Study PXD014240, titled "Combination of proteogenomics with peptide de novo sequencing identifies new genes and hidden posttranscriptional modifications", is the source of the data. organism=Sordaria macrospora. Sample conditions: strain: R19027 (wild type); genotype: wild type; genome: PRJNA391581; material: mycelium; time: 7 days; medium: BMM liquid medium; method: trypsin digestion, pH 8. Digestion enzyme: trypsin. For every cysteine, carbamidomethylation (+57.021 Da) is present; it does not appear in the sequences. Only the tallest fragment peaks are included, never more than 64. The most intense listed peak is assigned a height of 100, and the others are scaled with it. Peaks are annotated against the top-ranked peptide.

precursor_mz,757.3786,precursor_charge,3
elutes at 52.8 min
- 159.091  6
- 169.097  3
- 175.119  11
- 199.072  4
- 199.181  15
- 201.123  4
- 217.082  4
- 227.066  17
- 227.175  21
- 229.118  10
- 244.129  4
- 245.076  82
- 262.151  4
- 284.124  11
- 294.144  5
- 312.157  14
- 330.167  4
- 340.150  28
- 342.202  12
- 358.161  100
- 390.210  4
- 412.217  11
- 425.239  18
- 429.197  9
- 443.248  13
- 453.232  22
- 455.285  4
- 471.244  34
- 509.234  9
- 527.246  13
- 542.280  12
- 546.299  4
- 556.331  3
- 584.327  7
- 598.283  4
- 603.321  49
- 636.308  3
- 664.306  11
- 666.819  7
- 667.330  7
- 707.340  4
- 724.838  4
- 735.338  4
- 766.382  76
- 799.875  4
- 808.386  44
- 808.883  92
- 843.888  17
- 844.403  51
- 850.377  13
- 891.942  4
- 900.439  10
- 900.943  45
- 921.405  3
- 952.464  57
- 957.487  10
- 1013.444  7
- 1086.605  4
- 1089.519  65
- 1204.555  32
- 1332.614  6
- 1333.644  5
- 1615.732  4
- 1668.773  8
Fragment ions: y1 = 175.119 | y2 = 262.151 | y3 = 390.210 | y5 = 546.299 | y6 = 603.321 | y7 = 766.382 | y8 = 952.464 | y9 = 1089.519 | y10 = 1204.555 | y11^2 = 666.819 | y14^2 = 808.386 | y16^2 = 900.439 | b2 = 245.076 | b3 = 358.161 | b4 = 471.244 | b5 = 584.327 | y14-17^2 = 799.875 | y15-18 = 1668.773 | y16-17^2 = 891.942 | b2-18 = 227.066 | b3-18 = 340.150 | b4-18 = 453.232 | a2 = 217.082 | a3 = 330.167 | a4 = 443.248 | a5 = 556.331 | internal AP = 169.097 | internal LL-28 = 199.181 | internal DL-28 = 201.123 | internal LL = 227.175 | internal DL = 229.118 | internal DK = 244.129 | internal PAD = 284.124 | internal DLL = 342.202 | internal PADK = 412.217 | internal DLLL = 455.285 | internal PADKD = 527.246 | internal PADKDH = 664.306 | imm W = 159.091
Putative peptide: EDLLLAPADKDHWYGGVQSR (99%)
Modified residues: none
Elemental formula: C101H152N28O32
Theoretical neutral mass: 2269.1127 Da
Explained intensity: 70%
Backbone bonds with an ion: 15 of 19
Protein: Peptidase A1 domain-containing protein (SMACR_07843, A0A8S8ZLD4)
Protein positions: 394-413
Neutral mass: 2269.114 Da
Order not fixed by the main ion series: E1-D2, P7-D9, G16-V17